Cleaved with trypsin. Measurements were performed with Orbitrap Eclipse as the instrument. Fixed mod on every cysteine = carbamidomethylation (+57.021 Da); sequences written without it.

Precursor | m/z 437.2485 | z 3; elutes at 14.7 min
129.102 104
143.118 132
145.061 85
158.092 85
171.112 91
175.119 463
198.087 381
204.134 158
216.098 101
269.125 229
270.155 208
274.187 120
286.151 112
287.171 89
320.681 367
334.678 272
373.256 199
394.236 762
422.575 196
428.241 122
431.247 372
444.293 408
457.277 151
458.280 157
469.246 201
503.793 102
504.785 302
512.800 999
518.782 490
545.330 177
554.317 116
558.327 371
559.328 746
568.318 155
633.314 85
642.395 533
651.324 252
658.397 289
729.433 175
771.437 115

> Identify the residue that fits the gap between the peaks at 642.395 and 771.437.
For a gap of 129.042, the match is glutamate (E), with residue mass 129.043.

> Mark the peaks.
143.118: int. AV-CO, 158.092: y1-NH3, 171.112: int. AV, 175.119: y1, 269.125: b2-NH3, 270.155: b4²⁺, 274.187: y2, 286.151: b2, 334.678: b5²⁺, 373.256: y3, 394.236: y10³⁺, 431.247: precursor-H2O³⁺, 444.293: y4, 469.246: b8²⁺, 503.793: y9-H2O²⁺, 512.800: y9²⁺, 518.782: b9²⁺, 568.318: b10²⁺, 642.395: y6, 651.324: b5-NH3, 771.437: y7

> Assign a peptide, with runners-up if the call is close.
ERPREPTAVVR (firm)